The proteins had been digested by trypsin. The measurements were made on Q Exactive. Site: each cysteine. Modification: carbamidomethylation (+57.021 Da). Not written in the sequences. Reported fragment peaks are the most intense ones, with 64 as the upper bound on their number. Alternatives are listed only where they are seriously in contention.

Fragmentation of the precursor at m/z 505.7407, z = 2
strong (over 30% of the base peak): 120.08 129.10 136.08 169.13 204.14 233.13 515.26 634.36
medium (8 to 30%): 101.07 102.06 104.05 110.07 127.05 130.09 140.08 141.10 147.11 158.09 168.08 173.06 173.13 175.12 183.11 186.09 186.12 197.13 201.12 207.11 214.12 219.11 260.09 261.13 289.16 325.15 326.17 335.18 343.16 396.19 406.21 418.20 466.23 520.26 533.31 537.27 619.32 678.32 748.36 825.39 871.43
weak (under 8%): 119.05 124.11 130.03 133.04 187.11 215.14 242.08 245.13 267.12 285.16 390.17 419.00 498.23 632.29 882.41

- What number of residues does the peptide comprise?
  Its length is 8 residues.

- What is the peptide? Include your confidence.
  QGFYPENR
How sure: 99%

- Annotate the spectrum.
  y1 175.12; y2 289.16; y3 418.20; y4 515.26; y5 678.32; y6 825.39; y7 882.41; b2 186.09; y4-NH3 498.23; b2-H2O 168.08; a1 101.07; a2 158.09; imm. E 102.06; imm. F 120.08; imm. Y 136.08
Likely interfering peptide: M(+15.99)IEVNAMGK/2 at m/z 504.75, with y1 147.11; y2 204.14; b2 261.13; y3 335.18; b3 390.17; y4 406.21; y5 520.26; y6 619.32; y7 748.36